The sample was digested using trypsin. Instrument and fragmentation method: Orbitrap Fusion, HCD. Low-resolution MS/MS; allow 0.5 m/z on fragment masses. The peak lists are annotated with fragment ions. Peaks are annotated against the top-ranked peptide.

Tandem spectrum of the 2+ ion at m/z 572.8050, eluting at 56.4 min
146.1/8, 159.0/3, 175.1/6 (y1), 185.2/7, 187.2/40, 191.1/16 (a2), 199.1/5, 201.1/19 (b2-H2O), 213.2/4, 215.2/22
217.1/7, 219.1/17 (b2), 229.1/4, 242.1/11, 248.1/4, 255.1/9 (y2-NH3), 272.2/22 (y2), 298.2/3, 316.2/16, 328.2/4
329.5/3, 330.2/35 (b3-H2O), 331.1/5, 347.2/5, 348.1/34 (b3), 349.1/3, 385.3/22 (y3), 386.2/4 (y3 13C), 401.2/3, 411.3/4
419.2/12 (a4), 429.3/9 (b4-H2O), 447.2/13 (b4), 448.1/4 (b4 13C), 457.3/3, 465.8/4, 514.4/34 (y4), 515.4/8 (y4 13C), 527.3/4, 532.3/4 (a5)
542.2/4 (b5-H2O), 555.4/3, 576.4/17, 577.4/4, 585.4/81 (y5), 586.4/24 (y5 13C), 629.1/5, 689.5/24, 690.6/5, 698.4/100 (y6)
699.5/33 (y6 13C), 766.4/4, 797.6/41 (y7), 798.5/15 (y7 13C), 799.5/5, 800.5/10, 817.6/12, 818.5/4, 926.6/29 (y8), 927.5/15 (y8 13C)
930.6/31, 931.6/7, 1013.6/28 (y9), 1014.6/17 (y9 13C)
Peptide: MSEVLAEIPR, 99%
Modified residues: none | Elemental formula: C49H85N13O16S | Precursor mass error: -0.3 ppm | Share of listed intensity explained: 68% | Cleavages seen: 9 of 9 | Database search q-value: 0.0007 | Precursor neutral mass: 1143.595 Da | Residues the ladder does not order: none